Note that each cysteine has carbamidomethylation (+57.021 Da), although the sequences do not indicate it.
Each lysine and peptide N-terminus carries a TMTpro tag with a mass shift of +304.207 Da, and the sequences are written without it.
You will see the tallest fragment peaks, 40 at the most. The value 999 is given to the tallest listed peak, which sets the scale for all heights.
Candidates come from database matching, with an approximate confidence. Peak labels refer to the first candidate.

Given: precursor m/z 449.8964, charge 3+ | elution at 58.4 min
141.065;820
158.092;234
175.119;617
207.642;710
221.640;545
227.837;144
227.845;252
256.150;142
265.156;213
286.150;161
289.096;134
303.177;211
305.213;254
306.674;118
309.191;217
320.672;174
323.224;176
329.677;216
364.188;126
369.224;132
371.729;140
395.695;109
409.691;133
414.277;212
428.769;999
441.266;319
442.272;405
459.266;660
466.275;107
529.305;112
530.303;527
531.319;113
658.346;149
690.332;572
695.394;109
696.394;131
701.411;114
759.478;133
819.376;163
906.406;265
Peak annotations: 175.12 [y1], 303.18 [y3], 459.27 [y5], 530.30 [y6], 690.33 [y7], 819.38 [y8], 906.41 [y9], 442.27 [b1], 221.64 [b1²⁺], 529.31 [b2], 265.16 [b2²⁺], 658.35 [b3], 329.68 [b3²⁺], 409.69 [b4²⁺], 158.09 [y1-NH3], 286.15 [y3-NH3], 256.15 [b2-H2O²⁺], 320.67 [b3-H2O²⁺], 414.28 [a1], 289.10 [int CAG], 305.21 [whole tag]
Match: HSECAGVGAR
Posterior probability: 99%
Elemental formula: C48[13C]7H91N17[15N]2O18S
Error: -0.9 ppm
Intensity explained: 55%
Bonds covered: 7 of 9
Species: Homo sapiens
Precursor neutral mass: 1346.667 Da
Order not shown by the fragments: G6-V7, G8-A9

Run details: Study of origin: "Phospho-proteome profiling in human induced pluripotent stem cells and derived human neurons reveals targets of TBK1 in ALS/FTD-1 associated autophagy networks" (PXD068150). Species: Homo sapiens. Recorded for this sample: method: TMTpro 18-plex, Orbitrap HCD MS2. Protein digestion was performed with trypsin. The peptide ions were fragmented by HCD.